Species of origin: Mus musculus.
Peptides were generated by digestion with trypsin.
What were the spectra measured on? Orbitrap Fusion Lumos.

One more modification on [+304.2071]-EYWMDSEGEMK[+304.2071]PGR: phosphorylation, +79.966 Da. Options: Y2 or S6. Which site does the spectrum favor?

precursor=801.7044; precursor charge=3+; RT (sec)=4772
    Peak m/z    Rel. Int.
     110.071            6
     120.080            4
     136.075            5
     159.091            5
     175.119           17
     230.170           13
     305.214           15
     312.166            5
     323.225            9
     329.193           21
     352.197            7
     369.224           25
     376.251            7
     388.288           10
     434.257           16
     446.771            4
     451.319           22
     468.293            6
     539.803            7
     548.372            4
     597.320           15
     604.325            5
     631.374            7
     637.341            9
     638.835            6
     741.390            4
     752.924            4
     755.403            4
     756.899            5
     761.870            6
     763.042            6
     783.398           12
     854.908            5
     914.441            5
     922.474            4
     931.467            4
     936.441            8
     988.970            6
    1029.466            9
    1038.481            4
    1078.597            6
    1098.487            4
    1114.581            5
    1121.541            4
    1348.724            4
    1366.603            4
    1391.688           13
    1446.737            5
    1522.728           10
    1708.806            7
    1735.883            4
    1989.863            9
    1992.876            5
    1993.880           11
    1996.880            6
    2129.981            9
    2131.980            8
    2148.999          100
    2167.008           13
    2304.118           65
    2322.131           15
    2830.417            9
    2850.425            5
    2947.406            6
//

The assignment to S6 agrees with b2 at 597.320, b3 at 783.398 and b4 at 914.441, while the assignment to Y2 does not. The location is S6: [+304.2071]-EYWMDS[+79.9663]EGEMK[+304.2071]PGR.

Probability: 99%
Interpreted peaks:
mz,ion
136.075,Y immonium
159.091,W immonium
175.119,y1
305.214,cleaved tag
312.166,y3-NH3
329.193,y3
434.257,b1
446.771,y5++
539.803,y7++
597.320,b2
604.325,y8++
638.835,y9-H3PO4++
755.403,a3
761.870,y11-H3PO4++
783.398,b3
854.908,y12-H3PO4++
914.441,b4
936.441,y13-H3PO4++
988.970,b11-H3PO4++
1029.466,b5
1078.597,y7
1098.487,b6-H3PO4
1391.688,y10-H3PO4
1522.728,y11-H3PO4
1708.806,y12-H3PO4